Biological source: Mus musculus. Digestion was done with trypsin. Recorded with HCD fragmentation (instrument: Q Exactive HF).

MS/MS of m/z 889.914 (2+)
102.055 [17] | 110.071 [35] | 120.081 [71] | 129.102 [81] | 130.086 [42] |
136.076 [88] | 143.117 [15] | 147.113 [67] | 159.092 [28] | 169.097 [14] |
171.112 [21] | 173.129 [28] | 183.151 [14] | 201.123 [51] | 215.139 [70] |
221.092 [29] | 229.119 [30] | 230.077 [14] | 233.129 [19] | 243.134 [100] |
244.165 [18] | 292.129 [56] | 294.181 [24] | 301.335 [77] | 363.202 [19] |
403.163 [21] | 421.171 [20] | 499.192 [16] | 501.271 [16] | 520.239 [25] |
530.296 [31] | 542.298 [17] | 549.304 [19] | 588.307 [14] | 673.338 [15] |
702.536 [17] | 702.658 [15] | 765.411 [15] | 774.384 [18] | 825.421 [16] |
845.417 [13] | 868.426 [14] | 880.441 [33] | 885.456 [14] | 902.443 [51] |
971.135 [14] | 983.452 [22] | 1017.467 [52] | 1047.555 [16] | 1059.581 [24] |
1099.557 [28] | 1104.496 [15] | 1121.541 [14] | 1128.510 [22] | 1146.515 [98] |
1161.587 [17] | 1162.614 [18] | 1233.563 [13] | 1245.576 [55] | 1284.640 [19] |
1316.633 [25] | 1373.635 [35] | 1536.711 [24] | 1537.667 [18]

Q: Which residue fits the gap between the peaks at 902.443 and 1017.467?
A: The separation is 115.024, consistent with aspartate (D) at residue mass 115.027.

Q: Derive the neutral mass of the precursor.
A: 1777.813 Da. Working: subtract the proton mass 1.00728 from the m/z, then multiply by 2.

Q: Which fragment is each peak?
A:
ion	m/z
b2	243.134
y10	1146.515
imm(Y)	136.076
y1-H2O	129.102
imm(F)	120.081
a2	215.139
y1	147.113
int. YGA	292.129
y11	1245.576
y9	1017.467
y8	902.443
int. VE-CO	201.123
y1-NH3	130.086
y13	1373.635
int. VE	229.119
int. YG	221.092
y12	1316.633
y2	294.181
y14	1536.711
y10-H2O	1128.510
int. AV	171.112
int. EYGA	421.171
y6	774.384
y4	542.298
imm(E)	102.055
y5	673.338
int. AV-CO	143.117
y7	845.417

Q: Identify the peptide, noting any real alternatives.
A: IEYGAVEDGATMTFFK - 0.90

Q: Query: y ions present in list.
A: y1, y2, y4, y5, y6, y7, y8, y9, y10, y11, y12, y13 and y14.